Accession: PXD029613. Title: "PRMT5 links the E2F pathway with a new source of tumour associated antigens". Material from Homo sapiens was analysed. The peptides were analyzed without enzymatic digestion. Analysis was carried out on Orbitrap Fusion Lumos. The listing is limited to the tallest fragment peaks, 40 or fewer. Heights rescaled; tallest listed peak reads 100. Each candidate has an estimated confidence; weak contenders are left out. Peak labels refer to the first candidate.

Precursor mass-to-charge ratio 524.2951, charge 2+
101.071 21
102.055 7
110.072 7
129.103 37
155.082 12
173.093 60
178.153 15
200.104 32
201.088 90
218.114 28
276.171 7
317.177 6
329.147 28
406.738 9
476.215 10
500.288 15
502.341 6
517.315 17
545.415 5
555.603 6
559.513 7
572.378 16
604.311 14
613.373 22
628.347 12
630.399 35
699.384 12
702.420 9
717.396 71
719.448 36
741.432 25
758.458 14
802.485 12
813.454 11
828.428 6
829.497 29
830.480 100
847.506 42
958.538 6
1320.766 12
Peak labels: immonium Q at 101.071 | immonium E at 102.055 | a2 at 173.093 | y2-H2O at 200.104 | b2 at 201.088 | y2 at 218.114 | internal-FK at 276.171 | b3 at 329.147 | b7-H2O^2 at 406.738 | b4 at 476.215 | internal-FKLI at 502.341 | internal-QFKL at 517.315 | y5 at 572.378 | b5 at 604.311 | b6-H2O at 699.384 | y6-NH3 at 702.420 | b6 at 717.396 | y6 at 719.448 | a7 at 802.485 | b7-NH3 at 813.454 | b7 at 830.480 | y7 at 847.506 | b8 at 958.538
Candidate sequences: {"AEQFKLIQA": "secure"}
Elemental formula: C48H78N12O14
Calculated monoisotopic mass: 1046.5760 Da
Source protein: DnaJ homolog subfamily C member 21 (DNAJC21, Q5F1R6)